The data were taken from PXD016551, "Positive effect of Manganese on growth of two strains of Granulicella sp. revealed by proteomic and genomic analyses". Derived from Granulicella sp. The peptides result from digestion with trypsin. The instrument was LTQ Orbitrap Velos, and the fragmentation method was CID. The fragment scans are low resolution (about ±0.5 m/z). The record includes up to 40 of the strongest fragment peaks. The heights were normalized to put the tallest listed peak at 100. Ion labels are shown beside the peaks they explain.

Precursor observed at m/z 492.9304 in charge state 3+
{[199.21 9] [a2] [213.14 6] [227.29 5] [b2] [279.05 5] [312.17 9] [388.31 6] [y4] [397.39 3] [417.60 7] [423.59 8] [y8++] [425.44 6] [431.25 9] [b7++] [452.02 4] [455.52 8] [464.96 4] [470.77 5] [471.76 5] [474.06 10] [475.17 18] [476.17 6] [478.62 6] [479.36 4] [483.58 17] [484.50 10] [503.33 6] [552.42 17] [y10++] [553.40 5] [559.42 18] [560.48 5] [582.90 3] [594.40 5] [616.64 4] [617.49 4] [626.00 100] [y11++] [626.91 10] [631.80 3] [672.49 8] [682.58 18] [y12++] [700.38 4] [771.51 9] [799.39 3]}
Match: LLM[Oxidation]EETKIDAAAR (0.99)
Formula: C62H109N17O22S
Precursor mass error: +2.7 ppm
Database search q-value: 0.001
Source protein: DUF507 domain-containing protein (HDF16_004547, A0A7W7ZHG7)
Order taken from the database: T6-K7, I8-D9, A10-R13